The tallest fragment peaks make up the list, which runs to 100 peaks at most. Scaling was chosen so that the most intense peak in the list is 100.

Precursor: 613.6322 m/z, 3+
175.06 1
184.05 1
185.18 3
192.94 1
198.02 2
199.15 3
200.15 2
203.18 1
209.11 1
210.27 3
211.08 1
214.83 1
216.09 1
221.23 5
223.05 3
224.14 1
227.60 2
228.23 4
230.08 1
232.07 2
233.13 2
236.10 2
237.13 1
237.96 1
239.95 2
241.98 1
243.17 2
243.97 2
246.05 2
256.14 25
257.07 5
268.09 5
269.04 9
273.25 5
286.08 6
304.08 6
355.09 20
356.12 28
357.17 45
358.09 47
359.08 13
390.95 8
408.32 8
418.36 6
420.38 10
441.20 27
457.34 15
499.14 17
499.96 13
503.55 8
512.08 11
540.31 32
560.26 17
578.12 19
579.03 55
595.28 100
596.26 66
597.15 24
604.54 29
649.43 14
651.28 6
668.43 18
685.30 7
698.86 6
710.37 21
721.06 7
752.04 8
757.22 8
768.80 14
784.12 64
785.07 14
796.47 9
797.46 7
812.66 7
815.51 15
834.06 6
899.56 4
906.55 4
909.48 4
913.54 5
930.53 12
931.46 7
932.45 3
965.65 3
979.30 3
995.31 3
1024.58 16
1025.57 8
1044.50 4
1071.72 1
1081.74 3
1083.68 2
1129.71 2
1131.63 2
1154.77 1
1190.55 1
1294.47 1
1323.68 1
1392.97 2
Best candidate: (+57.02)-SKFGGDFLDFQVHER
Probability correct: 0.50
Lower-ranked matches: SK(+57.02)FGGDFLDFQVHER (0.15)
The fragments leave the site open.
Measured neutral mass: 1837.875 Da
Interpreted peaks under the best match:
y3(2+): 221.23
b2-NH3: 256.14
b2: 273.25
y6(2+): 408.32
b3: 420.38
y3: 441.20
y4: 540.31
b6: 649.43
y5: 668.43
y12(2+): 710.37
b13(2+): 768.80
y13(2+): 784.12
b7: 796.47
y6: 815.51
b8: 909.48
y7-NH3: 913.54
y7: 930.53
y7 M+1: 931.46
b9: 1024.58

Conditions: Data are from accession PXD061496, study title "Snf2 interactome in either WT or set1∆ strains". Sample organism: Saccharomyces cerevisiae. Peptides were generated by digestion with trypsin. The experiment used Orbitrap Fusion as its mass spectrometer. The fragment scans are low resolution (about ±0.5 m/z).